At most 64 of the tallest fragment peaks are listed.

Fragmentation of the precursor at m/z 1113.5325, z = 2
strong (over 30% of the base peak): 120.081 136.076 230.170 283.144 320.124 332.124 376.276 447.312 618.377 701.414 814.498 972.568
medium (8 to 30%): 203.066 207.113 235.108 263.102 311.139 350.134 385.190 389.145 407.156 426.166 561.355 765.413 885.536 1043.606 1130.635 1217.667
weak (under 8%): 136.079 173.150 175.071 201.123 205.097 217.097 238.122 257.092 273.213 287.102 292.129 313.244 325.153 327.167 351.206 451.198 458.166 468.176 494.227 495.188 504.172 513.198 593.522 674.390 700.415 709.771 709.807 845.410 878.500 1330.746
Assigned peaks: imm(F) (120.081), imm(Y) (136.076), int SS (175.071), int LS (201.123), int DS (203.066), int FG (205.097), int SF-CO (207.113), int SF-H2O (217.097), whole tag (230.170), int SF (235.108), int FD (263.102), a2+ (283.144), int SFG (292.129), b2+ (311.139), int FGD (320.124), int FDS-H2O (332.124), int FDS (350.134), y1+ (376.276), int DSFG (407.156), b3+ (426.166), y2+ (447.312), b4-H2O+ (495.188), b4+ (513.198), y3+ (561.355), y4+ (618.377), y5-CH4SO+ (701.414), y5+ (765.413), y6-CH4SO+ (814.498), y6+ (878.500), y7-CH4SO+ (885.536), y8-CH4SO+ (972.568), y9-CH4SO+ (1043.606), y10-CH4SO+ (1130.635), y11-CH4SO+ (1217.667), y12-CH4SO+ (1330.746)
Assignment: YFDSFGDLSSASAIM(ox)GNAK(tmt)
P(correct): 99%
Alternative assignments: none
Elemental formula: C95[13C]4H149N22[15N]O33S
Theoretical neutral mass: 2225.0513 Da
Precursor error: -0.4 ppm
Matched intensity: 89%
Backbone bonds with an ion: 9 of 18
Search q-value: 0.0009
Measured neutral mass: 2225.050 Da
Stretches of unproven order: Y1-F2, F5-A13

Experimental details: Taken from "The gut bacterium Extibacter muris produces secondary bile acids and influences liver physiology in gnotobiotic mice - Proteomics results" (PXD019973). The biological source of the sample is Mus musculus. Recorded for this sample: material: liver. The digest was prepared with trypsin. Mass spectrometer used: Q Exactive HF.